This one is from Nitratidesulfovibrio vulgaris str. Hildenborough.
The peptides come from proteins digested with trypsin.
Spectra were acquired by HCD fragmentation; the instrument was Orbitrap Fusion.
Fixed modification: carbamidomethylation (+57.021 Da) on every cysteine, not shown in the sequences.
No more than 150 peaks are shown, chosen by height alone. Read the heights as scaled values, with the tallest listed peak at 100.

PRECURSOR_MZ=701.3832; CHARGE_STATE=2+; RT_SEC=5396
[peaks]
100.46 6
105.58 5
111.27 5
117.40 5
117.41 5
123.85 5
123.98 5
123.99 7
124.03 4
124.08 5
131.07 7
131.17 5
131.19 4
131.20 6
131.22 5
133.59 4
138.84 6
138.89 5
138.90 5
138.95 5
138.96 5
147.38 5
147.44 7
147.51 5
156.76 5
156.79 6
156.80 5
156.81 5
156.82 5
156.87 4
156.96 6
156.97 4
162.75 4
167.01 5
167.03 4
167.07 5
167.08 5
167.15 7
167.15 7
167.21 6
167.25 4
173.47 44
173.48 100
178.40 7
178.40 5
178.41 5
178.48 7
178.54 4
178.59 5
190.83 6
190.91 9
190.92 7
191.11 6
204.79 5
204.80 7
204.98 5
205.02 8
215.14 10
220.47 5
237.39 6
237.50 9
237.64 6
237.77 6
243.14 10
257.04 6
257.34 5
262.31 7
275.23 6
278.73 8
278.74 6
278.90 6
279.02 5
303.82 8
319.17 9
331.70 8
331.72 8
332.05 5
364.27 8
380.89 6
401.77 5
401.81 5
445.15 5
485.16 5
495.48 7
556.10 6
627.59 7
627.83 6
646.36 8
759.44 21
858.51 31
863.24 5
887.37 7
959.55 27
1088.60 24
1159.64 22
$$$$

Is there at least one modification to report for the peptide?
No, there is none to report.

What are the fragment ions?
a2	215.14
b2	243.14
y3	319.17
y6	646.36
y7	759.44
y8	858.51
y9	959.55
y10	1088.60
y11	1159.64

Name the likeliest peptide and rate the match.
ELAETVIDLVGSR (0.99)

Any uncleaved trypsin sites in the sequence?
Missed cleavages: none.

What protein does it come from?
UDP-glucuronate decarboxylase (DVU_2455, Q728Z7), residues 251 to 263.

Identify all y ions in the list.
y3, y6, y7, y8, y9, y10 and y11.